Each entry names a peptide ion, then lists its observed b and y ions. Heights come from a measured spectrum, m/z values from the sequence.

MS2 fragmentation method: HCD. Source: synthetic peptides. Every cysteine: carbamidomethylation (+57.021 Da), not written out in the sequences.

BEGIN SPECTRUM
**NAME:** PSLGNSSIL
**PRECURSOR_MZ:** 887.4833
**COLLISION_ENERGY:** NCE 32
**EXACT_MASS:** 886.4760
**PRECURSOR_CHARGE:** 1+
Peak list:
185.092 [67] "b2"
245.186 [12] "y2"
298.176 [56] "b3"
355.198 [58] "b4"
419.250 [7] "y4"
469.241 [100] "b5"
556.273 [75] "b6"
643.305 [88] "b7"
703.398 [18] "y7"
756.389 [62] "b8"
790.430 [7] "y8"
END SPECTRUM

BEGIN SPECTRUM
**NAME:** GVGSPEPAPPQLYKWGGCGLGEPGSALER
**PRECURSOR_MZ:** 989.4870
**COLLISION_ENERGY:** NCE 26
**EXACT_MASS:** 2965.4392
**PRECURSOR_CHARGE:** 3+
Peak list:
157.097 [15] "b2"
175.119 [7] "y1"
214.119 [9] "b3"
301.151 [23] "b4"
365.198 [3] "y7++"
398.203 [3] "b5"
417.246 [1] "y3"
527.246 [16] "b6"
624.299 [1] "b7"
695.336 [19] "b8"
729.389 [45] "y7"
773.359 [3] "y15++"
792.389 [1] "b9"
837.407 [9] "y16++"
858.432 [4] "y8"
889.441 [32] "b10"
915.453 [23] "y9"
918.939 [4] "y17++"
969.962 [3] "b19++"
975.481 [4] "y18++"
1028.537 [3] "y10"
1085.559 [7] "y11"
1088.036 [11] "y20++"
1119.536 [3] "b22++"
1130.584 [3] "b12"
1136.563 [100] "y21++"
1172.081 [8] "y22++"
1220.608 [69] "y23++"
1245.589 [3] "y12"
1285.129 [5] "y24++"
1293.647 [3] "b13"
1302.611 [4] "y13"
1333.655 [45] "y25++"
1359.632 [11] "y14"
1545.711 [5] "y15"
1673.806 [1] "y16"
END SPECTRUM

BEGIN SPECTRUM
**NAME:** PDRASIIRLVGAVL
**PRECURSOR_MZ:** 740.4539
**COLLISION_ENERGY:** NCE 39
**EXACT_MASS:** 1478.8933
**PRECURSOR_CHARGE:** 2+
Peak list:
132.102 [8] "y1"
213.087 [10] "b2"
231.170 [16] "y2"
369.188 [19] "b3"
377.216 [2] "b7++"
440.225 [2] "b4"
455.267 [23] "b8++"
511.809 [5] "b9++"
527.257 [5] "b5"
561.343 [3] "b10++"
589.854 [6] "b11++"
625.372 [16] "b12++"
634.414 [100] "y12++"
640.341 [14] "b6"
674.907 [13] "b13++"
691.928 [8] "y13++"
727.482 [7] "y7"
753.425 [9] "b7"
840.567 [8] "y8"
953.651 [5] "y9"
1040.683 [17] "y10"
1111.720 [28] "y11"
1121.679 [2] "b10"
END SPECTRUM

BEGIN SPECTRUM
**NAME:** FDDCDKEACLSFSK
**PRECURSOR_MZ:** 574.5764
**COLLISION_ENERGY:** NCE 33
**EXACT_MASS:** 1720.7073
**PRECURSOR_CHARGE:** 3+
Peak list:
147.113 [23] "y1"
234.145 [55] "y2"
263.103 [35] "b2"
371.184 [3] "y6++"
378.130 [8] "b3"
381.213 [28] "y3"
391.145 [1] "b6++"
455.666 [2] "b7++"
468.245 [49] "y4"
491.185 [3] "b8++"
535.271 [12] "y9++"
538.160 [2] "b4"
571.200 [1] "b9++"
581.329 [28] "y5"
592.784 [8] "y10++"
653.187 [5] "b5"
672.800 [41] "y11++"
730.313 [71] "y12++"
741.360 [28] "y6"
781.282 [2] "b6"
787.827 [100] "y13++"
812.397 [34] "y7"
910.325 [6] "b7"
941.440 [29] "y8"
981.362 [5] "b8"
1069.535 [10] "y9"
1141.392 [2] "b9"
1184.562 [9] "y10"
1341.509 [1] "b11"
END SPECTRUM

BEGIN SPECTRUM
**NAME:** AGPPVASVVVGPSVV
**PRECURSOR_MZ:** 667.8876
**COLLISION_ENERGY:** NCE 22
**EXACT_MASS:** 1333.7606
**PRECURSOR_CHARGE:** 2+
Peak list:
118.086 [3] "y1"
217.155 [8] "y2"
226.119 [2] "b3"
323.171 [17] "b4"
401.239 [17] "y4"
422.240 [32] "b5"
458.261 [100] "y5"
493.277 [29] "b6"
557.329 [43] "y6"
580.309 [9] "b7"
656.398 [28] "y7"
679.377 [26] "b8"
755.466 [6] "y8"
778.446 [44] "b9"
842.498 [8] "y9"
877.514 [82] "b10"
913.535 [9] "y10"
934.536 [15] "b11"
1118.620 [10] "b13"
1217.689 [3] "b14"
END SPECTRUM

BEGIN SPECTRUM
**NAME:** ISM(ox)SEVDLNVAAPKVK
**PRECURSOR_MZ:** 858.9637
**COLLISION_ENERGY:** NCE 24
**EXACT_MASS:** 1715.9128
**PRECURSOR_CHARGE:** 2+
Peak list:
147.113 [8] "y1"
246.181 [8] "y2"
348.159 [3] "b3"
374.276 [2] "y3"
435.191 [4] "b4"
471.329 [100] "y4"
542.366 [33] "y5"
564.233 [15] "b5"
613.403 [37] "y6"
663.302 [12] "b6"
685.388 [3] "y13++"
712.472 [14] "y7"
758.906 [39] "y14++"
778.329 [23] "b7"
785.911 [5] "b15++"
802.422 [54] "y15++"
826.515 [28] "y8"
891.413 [11] "b8"
939.599 [31] "y9"
1005.456 [9] "b9"
1054.625 [55] "y10"
1104.524 [14] "b10"
1153.694 [54] "y11"
1175.561 [12] "b11"
1246.598 [21] "b12"
1282.737 [14] "y12"
1369.769 [21] "y13"
END SPECTRUM

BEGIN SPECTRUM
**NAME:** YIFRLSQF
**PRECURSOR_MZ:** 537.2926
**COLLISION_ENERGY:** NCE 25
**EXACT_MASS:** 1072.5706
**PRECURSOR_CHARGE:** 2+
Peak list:
166.086 [26] "y1"
277.155 [26] "b2"
294.145 [5] "y2"
381.177 [2] "y3"
454.753 [3] "b7++"
455.761 [1] "y7++"
580.324 [6] "b4"
650.362 [6] "y5"
693.408 [8] "b5"
797.430 [100] "y6"
908.499 [29] "b7"
910.515 [10] "y7"
END SPECTRUM

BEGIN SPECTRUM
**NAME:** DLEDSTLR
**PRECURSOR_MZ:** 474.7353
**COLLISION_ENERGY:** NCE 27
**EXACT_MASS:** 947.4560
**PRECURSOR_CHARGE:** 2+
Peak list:
175.119 [5] "y1"
229.118 [30] "b2"
288.203 [4] "y2"
358.161 [3] "b3"
389.251 [4] "y3"
417.222 [2] "y7++"
476.283 [21] "y4"
591.310 [48] "y5"
720.352 [100] "y6"
END SPECTRUM

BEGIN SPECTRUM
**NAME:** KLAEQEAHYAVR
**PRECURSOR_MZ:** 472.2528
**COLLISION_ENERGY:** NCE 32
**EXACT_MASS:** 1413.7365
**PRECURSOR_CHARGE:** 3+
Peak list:
175.119 [26] "y1"
242.186 [6] "b2"
274.187 [8] "y2"
313.223 [2] "b3"
323.177 [34] "y5++"
345.224 [38] "y3"
358.696 [16] "y6++"
423.217 [4] "y7++"
442.266 [2] "b4"
454.235 [8] "b8++"
487.246 [20] "y8++"
508.288 [91] "y4"
535.767 [2] "b9++"
551.767 [27] "y9++"
587.286 [100] "y10++"
643.828 [50] "y11++"
645.347 [57] "y5"
699.367 [8] "b6"
716.384 [42] "y6"
770.404 [10] "b7"
845.426 [32] "y7"
907.463 [2] "b8"
973.485 [19] "y8"
1102.528 [8] "y9"
1173.565 [3] "y10"
END SPECTRUM

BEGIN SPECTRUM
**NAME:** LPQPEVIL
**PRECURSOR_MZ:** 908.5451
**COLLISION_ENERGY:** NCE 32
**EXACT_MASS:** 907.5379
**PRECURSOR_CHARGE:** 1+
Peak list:
211.144 [21] "b2"
245.186 [5] "y2"
339.203 [50] "b3"
344.254 [5] "y3"
565.298 [35] "b5"
570.350 [92] "y5"
664.366 [100] "b6"
698.408 [7] "y6"
777.451 [37] "b7"
795.461 [21] "y7"
END SPECTRUM

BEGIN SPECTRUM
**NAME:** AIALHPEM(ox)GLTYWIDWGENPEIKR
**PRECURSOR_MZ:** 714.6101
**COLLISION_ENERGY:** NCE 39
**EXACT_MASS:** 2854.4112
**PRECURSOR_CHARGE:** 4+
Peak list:
175.119 [72] "y1"
185.128 [52] "b2"
256.166 [25] "b3"
303.214 [26] "y2"
321.700 [22] "y5++"
369.250 [5] "b4"
378.722 [6] "y6++"
416.298 [36] "y3"
443.243 [2] "y7++"
468.734 [3] "b9++"
471.754 [12] "y8++"
506.309 [40] "b5"
545.341 [11] "y4"
564.793 [20] "y9++"
575.800 [3] "b11++"
603.361 [2] "b6"
622.307 [18] "y10++"
642.393 [100] "y5"
678.849 [8] "y11++"
732.404 [6] "b7"
756.436 [52] "y6"
771.889 [3] "y12++"
853.420 [2] "y13++"
879.439 [6] "b8"
885.479 [26] "y7"
936.461 [23] "b9"
942.500 [99] "y8"
1049.545 [7] "b10"
1128.580 [57] "y9"
1150.593 [5] "b11"
1243.607 [67] "y10"
1313.656 [3] "b12"
1356.691 [20] "y11"
1542.770 [7] "y12"
1705.833 [1] "y13"
END SPECTRUM

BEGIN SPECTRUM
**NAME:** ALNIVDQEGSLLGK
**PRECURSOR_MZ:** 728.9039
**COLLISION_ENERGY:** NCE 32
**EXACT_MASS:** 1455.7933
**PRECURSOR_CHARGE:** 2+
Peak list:
147.113 [4] "y1"
185.128 [34] "b2"
204.134 [27] "y2"
299.171 [100] "b3"
317.218 [17] "y3"
412.255 [22] "b4"
430.302 [10] "y4"
511.324 [4] "b5"
517.334 [6] "y5"
574.356 [19] "y6"
703.398 [12] "y7"
831.457 [12] "y8"
946.484 [49] "y9"
1045.552 [58] "y10"
1158.636 [11] "y11"
1272.679 [8] "y12"
END SPECTRUM

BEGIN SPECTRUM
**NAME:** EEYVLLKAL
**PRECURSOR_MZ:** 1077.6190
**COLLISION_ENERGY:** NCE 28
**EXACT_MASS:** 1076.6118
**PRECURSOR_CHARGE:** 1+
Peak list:
259.092 [11] "b2"
331.234 [44] "y3"
422.156 [47] "b3"
444.318 [26] "y4"
521.224 [82] "b4"
557.402 [20] "y5"
634.308 [100] "b5"
656.471 [4] "y6"
747.392 [50] "b6"
819.534 [6] "y7"
875.487 [9] "b7"
946.524 [100] "b8"
END SPECTRUM

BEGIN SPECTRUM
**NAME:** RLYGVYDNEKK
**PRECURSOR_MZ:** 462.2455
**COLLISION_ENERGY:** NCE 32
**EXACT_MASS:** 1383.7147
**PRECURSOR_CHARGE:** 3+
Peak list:
147.113 [7] "y1"
245.642 [2] "b4++"
259.650 [2] "y4++"
270.192 [7] "b2"
275.208 [14] "y2"
317.164 [3] "y5++"
398.695 [13] "y6++"
404.250 [4] "y3"
433.256 [8] "b3"
490.277 [100] "b4"
518.293 [17] "y4"
589.346 [65] "b5"
633.320 [34] "y5"
752.409 [5] "b6"
796.384 [36] "y6"
867.436 [6] "b7"
895.452 [1] "y7"
952.473 [1] "y8"
981.479 [1] "b8"
1110.521 [1] "b9"
END SPECTRUM